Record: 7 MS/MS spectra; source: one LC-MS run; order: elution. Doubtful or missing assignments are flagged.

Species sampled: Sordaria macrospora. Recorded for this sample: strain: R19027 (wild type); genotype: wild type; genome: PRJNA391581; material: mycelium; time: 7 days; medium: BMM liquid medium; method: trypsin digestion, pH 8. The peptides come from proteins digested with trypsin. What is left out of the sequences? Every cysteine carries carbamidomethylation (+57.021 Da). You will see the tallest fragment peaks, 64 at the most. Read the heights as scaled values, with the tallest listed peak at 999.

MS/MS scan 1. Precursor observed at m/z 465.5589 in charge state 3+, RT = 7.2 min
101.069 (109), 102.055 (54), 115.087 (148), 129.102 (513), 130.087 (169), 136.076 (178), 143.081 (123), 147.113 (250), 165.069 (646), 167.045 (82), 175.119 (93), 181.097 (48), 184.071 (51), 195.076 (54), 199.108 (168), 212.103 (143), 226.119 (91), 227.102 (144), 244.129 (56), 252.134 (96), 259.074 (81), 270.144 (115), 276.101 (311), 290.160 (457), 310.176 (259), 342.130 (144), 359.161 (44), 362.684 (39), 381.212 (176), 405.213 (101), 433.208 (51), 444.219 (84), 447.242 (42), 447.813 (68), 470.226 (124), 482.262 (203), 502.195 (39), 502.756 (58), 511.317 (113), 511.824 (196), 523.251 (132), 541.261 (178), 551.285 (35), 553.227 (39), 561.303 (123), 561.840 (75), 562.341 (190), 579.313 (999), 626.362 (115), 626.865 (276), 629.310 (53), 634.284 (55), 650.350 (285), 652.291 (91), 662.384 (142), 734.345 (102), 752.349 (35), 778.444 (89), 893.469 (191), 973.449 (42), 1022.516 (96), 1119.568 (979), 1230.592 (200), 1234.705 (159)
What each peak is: -
Leading candidate: unidentified
Measured neutral mass: 1393.655 Da

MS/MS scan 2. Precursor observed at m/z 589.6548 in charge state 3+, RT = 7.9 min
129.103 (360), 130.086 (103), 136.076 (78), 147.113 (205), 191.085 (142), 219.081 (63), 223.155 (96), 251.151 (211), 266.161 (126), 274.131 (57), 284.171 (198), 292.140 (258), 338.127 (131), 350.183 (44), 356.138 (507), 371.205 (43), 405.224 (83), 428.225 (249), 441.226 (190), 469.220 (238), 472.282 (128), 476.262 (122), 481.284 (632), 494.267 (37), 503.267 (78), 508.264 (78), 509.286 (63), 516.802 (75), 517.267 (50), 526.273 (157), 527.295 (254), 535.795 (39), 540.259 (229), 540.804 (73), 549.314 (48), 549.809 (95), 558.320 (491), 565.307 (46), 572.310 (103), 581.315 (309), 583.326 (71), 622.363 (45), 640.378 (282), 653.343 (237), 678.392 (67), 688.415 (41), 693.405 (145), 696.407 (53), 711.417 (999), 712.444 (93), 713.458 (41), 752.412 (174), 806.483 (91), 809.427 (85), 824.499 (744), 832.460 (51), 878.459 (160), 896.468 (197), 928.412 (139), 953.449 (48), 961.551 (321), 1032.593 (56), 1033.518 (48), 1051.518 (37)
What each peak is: -
Leading candidate: unknown
Measured neutral mass: 1765.943 Da
Some peaks fit a peptide that may have been co-isolated: M(ox)AHLAIVGSHK, charge 2, m/z 590.32; its peaks: y1 147.113, b2 219.081, y2 284.171, b3 356.138, y3 371.205, y4 428.225, b4 469.220, y5 527.295, b5 540.259, y6 640.378, b6 653.343, y7 711.417, b7 752.412, y8 824.499, b9 896.468, y10 1032.593, b10 1033.518

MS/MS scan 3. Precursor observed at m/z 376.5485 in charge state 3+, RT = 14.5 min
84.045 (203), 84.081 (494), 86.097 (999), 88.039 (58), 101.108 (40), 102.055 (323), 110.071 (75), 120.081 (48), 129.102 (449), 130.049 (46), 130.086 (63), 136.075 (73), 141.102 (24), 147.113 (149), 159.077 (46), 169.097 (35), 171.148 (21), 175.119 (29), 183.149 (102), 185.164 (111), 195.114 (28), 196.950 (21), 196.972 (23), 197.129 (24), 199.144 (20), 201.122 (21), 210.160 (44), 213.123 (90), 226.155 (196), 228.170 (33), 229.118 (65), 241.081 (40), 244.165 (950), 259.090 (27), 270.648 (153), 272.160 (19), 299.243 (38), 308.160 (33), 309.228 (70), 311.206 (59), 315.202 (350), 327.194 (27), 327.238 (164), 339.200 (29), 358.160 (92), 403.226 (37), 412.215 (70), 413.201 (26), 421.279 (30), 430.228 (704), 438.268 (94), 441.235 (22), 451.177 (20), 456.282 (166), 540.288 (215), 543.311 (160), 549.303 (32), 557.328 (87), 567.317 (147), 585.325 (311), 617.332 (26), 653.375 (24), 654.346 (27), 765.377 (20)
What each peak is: -
Leading candidate: no reliable match
Measured neutral mass: 1126.624 Da

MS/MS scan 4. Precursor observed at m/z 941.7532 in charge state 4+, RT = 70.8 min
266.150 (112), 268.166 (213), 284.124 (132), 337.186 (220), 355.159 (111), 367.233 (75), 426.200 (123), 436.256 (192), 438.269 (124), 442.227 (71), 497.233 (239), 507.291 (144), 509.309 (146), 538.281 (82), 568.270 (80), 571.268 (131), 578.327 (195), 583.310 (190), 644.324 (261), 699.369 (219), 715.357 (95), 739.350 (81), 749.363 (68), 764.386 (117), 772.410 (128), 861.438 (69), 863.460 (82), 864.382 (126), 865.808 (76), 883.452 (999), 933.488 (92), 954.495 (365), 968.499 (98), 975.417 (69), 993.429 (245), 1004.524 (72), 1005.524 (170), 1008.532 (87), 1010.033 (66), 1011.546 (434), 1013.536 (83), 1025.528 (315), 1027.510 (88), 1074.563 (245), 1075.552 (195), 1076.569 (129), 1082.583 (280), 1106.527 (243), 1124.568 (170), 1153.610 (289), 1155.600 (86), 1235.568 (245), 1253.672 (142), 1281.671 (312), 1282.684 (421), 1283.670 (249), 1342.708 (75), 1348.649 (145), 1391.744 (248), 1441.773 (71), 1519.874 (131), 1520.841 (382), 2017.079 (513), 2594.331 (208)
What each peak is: -
Leading candidate: no peptide assigned
Measured neutral mass: 3762.984 Da

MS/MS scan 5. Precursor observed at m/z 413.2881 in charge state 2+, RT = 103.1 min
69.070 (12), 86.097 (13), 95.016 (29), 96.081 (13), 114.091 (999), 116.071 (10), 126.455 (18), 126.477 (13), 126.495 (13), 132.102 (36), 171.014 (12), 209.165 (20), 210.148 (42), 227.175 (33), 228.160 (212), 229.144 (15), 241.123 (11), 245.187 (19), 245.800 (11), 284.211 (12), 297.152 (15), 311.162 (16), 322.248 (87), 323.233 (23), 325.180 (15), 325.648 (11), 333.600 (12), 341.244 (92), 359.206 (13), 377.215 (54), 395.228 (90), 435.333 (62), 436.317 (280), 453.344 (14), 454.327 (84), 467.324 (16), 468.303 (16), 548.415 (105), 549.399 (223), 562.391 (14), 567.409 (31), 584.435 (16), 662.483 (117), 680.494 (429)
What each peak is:
imm. L/I	86.097
Leading candidate: LPLARKK
Certainty: unlikely
Measured neutral mass: 824.562 Da

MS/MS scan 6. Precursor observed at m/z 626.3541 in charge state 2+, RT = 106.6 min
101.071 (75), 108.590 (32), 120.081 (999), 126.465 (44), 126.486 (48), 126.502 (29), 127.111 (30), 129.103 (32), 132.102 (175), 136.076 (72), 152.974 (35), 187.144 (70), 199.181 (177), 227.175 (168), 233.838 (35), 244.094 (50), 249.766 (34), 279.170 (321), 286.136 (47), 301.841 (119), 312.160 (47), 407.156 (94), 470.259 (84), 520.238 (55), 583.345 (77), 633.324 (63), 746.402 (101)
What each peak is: -
Leading candidate: unidentified
Measured neutral mass: 1250.694 Da

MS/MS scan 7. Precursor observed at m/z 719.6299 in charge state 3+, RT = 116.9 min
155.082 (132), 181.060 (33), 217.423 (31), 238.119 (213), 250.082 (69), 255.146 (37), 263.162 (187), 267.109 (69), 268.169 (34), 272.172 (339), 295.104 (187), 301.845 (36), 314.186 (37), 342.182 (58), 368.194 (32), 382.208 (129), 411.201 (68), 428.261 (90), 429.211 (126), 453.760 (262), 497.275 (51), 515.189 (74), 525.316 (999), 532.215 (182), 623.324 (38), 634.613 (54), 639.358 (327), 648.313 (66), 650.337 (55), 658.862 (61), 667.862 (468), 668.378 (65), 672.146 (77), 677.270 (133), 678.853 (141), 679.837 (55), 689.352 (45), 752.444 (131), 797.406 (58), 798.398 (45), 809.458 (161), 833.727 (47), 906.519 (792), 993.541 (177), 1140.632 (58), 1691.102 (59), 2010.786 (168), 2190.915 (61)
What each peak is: -
Leading candidate: no confident match
Measured neutral mass: 2155.868 Da